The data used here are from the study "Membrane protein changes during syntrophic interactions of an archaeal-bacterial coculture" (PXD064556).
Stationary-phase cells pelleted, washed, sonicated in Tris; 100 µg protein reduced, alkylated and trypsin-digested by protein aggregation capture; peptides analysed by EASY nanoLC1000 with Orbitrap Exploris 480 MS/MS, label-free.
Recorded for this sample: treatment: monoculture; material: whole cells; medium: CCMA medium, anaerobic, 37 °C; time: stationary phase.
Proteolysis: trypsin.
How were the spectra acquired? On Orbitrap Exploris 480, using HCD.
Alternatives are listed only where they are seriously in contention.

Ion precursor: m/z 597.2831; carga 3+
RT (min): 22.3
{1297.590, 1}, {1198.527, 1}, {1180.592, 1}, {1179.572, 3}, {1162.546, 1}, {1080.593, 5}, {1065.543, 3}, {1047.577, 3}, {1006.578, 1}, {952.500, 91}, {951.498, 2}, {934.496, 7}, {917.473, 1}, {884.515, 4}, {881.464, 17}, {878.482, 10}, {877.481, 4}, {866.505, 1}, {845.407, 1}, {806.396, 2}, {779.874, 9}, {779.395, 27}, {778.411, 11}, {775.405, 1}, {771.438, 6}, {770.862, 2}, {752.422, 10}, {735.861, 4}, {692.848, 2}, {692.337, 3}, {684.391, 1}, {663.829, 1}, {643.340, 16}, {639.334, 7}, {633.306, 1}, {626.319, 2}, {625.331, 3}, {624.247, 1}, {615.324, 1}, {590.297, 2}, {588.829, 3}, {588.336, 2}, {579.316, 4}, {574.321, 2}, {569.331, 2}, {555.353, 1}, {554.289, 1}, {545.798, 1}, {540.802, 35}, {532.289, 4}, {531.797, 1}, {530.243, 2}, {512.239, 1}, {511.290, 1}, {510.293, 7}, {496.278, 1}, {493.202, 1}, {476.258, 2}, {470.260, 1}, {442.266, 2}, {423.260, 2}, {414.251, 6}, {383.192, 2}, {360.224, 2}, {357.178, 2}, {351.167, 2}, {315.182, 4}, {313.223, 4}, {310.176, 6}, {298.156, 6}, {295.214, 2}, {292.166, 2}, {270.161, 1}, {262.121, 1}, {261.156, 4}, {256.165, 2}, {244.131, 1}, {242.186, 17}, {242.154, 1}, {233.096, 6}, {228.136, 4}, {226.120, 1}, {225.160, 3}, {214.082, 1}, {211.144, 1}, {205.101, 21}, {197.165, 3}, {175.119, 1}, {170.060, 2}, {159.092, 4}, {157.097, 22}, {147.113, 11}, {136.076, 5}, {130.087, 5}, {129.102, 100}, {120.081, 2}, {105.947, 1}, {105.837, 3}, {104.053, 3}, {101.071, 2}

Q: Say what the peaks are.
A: 147.11 [y(1) +K], 261.16 [y(2) +N], 360.22 [y(3) +V], 643.34 [y(6) +PAD], 771.44 [y(7) +K], 934.50 [y(8) +Y], 1065.54 [y(9) +M], 1179.57 [y(10) +N], 590.30 [y(10)^2], 663.83 [y(11)^2 +F], 692.34 [y(12)^2 +G], 735.86 [y(13)^2 +S], 233.10 [b(2) +TM], 129.10 [y(1)-18], 130.09 [y(1)-17], 244.13 [y(2)-17], 625.33 [y(6)-18], 626.32 [y(6)-17], 917.47 [y(8)-17], 1162.55 [y(10)-17], 770.86 [y(14)-17^2], 205.10 [a(2)], 104.05 [immonium M], 120.08 [immonium F], 136.08 [immonium Y]

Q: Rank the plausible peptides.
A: TMSSGFNMYKPADVNK
ID confidence: near certain
Alternative assignments: none close
Probable second peptide in the scan: LKAELESLYK, charge 2, m/z 597.35; its peaks: 242.19 [b(2)], 310.18 [y(2)], 313.22 [b(3)], 423.26 [y(3)], 442.27 [b(4)], 510.29 [y(4)], 555.35 [b(5)], 639.33 [y(5)], 684.39 [b(6)], 752.42 [y(6)], 881.46 [y(7)], 884.52 [b(8)], 952.50 [y(8)], 1047.58 [b(9)], 1080.59 [y(9)]